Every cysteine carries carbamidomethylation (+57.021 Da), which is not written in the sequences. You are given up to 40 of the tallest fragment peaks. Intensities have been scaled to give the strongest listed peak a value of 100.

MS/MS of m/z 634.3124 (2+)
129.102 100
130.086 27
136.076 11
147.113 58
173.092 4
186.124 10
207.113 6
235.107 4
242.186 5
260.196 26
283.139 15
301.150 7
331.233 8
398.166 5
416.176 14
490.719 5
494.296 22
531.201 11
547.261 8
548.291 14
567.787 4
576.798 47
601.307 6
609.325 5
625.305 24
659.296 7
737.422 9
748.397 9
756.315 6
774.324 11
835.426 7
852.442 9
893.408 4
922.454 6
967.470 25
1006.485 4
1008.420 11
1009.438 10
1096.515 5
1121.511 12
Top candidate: DGKDDKDYALK (confident, 99%)
Modifications: none; Molecular formula: C54H86N14O21; Error: +0.8 ppm; Explained intensity: 88%; Backbone bonds with an ion: 10 of 10; From protein: Cyclin-dependent kinase 8 (CDK8, P49336); Position in protein: 42-52; Species: Homo sapiens; Residues the ladder does not order: none
Fragment annotation: y1-18 = 129.10, y1-17 = 130.09, immonium Y = 136.08, y1 = 147.11, int GK = 186.12, int YA-28 = 207.11, int YA = 235.11, y2-18 = 242.19, y2 = 260.20, b3-18 = 283.14, b3 = 301.15, y3 = 331.23, b4-18 = 398.17, b4 = 416.18, y4 = 494.30, b5 = 531.20, y9^2 = 548.29, y10-18^2 = 567.79, y10^2 = 576.80, y5 = 609.33, prec-18^2 = 625.31, b6 = 659.30, y6 = 737.42, b7-18 = 756.32, b7 = 774.32, y7 = 852.44, y8 = 967.47, b9 = 1008.42, b10 = 1121.51

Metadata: The origin of the sample is Homo sapiens. Sample details: strain: LoVo. The proteins underwent trypsin digestion. Peptides were fragmented with HCD.